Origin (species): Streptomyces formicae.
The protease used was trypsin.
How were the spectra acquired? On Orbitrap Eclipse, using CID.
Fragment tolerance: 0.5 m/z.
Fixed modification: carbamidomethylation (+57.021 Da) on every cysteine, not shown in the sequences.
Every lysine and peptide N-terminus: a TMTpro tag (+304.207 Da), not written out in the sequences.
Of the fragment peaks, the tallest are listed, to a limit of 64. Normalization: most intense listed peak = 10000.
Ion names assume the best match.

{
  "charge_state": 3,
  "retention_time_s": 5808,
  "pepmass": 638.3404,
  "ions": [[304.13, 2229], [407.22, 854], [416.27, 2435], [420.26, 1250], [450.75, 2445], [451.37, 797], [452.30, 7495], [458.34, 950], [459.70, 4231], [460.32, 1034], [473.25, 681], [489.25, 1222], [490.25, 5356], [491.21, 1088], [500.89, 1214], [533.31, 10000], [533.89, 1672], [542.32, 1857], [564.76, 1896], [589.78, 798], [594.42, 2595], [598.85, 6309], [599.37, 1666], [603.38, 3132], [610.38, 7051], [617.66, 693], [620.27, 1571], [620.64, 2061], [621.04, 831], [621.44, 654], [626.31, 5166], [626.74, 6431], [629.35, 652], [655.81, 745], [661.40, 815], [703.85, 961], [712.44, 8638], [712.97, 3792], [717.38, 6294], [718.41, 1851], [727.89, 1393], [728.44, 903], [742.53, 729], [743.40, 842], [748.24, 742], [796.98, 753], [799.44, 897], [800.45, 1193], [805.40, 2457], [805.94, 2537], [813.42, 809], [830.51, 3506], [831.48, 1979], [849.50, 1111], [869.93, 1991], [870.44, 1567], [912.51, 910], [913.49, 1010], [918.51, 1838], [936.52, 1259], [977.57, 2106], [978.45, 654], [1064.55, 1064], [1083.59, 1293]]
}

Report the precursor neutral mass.
1911.999 Da, obtained as 3 × (m/z − 1.00728).

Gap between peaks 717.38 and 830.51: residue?
The gap equals 113.13 and corresponds to leucine or isoleucine (L/I), which has a residue mass of 113.08.

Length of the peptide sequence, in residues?
It contains 14 residues.

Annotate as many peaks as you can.
y(2) +ER (304.13); y(3) +W (490.25); y(4) +L (603.38); y(5) +N (717.38); y(6) +L (830.51); y(7) +F (977.57); y(8) +S (1064.55); y(10)++ +ST (626.74); y(12)++ +GD (712.97); y(13)++ +A (748.24); b(4) (661.40); b(6) +ST (849.50); b(7) +S (936.52); b(8) +F (1083.59); b(8)++ (542.32); b(9)++ +L (598.85); b(10)++ +N (655.81); b(11)++ +L (712.44); b(12)++ +W (805.40); b(13)++ +E (869.93); y(3)-NH3 (473.25); y(6)-NH3 (813.42); b(7)-H2O (918.51); b(7)-H2O++ (459.70); b(9)-H2O++ (589.78); y(7)++ or b(2) (489.25); y(3) M+1 (491.21); y(5) M+1 (718.41); y(7) M+1 (978.45)

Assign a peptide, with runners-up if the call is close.
LAGDSTSFLNLWER, probability 0.99

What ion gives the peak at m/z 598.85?
At m/z 598.85: b(9)++, corresponding to the first 9 residues (LAGDSTSFL), charge 2+.

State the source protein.
Serine-threonine protein kinase (KY5_1557, A0A291Q502), residues 339 to 352.

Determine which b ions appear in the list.
b4, b6, b7, b8, b9, b10, b11, b12 and b13.

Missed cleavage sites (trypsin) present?
There are none.